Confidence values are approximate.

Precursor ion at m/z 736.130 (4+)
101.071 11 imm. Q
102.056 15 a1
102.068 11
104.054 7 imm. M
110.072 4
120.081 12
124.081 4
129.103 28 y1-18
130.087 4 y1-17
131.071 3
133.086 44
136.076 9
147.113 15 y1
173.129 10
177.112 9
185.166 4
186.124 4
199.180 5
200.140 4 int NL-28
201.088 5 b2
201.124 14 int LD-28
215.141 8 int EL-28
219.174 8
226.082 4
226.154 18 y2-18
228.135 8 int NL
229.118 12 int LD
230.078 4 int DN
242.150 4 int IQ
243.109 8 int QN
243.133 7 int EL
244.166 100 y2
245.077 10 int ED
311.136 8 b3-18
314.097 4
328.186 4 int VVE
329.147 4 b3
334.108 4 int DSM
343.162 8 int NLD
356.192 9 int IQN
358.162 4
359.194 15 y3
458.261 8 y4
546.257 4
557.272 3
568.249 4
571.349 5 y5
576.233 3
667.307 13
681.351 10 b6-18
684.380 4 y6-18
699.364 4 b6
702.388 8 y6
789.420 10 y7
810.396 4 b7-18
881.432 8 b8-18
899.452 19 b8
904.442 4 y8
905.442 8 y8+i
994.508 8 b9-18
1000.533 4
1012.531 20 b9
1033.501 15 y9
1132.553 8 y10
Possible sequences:
* EAQKELEALIQNLDNVVEDSMLVDPK with an M+1 precursor, probability 0.90
Mods: none; Monoisotopic mass: 2939.4798 Da; Backbone bonds with an ion: 15 of 25; Precursor neutral mass: 2940.491 Da (M+1 peak)

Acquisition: Sample organism: Homo sapiens. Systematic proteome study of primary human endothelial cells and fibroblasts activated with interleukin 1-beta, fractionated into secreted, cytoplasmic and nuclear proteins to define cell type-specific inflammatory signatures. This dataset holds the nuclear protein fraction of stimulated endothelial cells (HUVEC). The sample: strain: HUVEC (primary human umbilical vein endothelial cells); material: endothelial cells; treatment: interleukin 1-beta; extract: nuclear protein fraction; method: label-free DDA, Q Exactive. The peptides result from digestion with trypsin. Fragmentation by HCD.